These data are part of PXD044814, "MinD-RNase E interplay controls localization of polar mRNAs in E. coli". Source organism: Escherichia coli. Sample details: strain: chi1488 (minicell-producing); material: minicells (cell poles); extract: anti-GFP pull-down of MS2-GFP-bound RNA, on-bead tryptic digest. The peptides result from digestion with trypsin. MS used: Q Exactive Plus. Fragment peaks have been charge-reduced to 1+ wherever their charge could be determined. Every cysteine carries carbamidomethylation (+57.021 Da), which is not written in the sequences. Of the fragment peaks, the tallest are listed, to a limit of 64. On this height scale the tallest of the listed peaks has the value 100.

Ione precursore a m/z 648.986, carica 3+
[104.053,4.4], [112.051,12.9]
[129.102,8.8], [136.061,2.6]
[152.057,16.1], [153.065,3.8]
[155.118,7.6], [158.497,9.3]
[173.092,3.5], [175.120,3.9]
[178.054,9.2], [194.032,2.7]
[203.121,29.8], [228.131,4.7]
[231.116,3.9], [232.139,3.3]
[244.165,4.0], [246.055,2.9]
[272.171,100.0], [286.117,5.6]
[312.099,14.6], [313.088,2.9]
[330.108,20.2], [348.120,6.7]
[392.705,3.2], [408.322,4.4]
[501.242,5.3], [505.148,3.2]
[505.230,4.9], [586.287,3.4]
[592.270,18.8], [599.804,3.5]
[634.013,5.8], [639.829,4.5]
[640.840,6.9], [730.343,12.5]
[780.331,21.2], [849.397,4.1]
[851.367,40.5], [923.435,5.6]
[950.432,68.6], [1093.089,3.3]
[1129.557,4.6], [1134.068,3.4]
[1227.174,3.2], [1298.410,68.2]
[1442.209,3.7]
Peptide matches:
1. VMENDKVVTQATQNDPR | 90%
Calculated monoisotopic mass: 1943.9371 Da
Protein: UDP-glucose:undecaprenyl-phosphate glucose-1-phosphate transferase (wcaJ, P71241)
Location: 332-348
Precursor neutral mass: 1943.936 Da
Order not fixed by the main ion series: E3-V7, V8-A11, T12-Q13, N14-D15
Peaks accounted for: M immonium 104.053 | y1 175.120 | a2 203.121 | b2 231.116 | y2 272.171 | y4 501.242 | y6 730.343 | y15-NH3++ 849.397 | y16++ 923.435 | y10 1129.557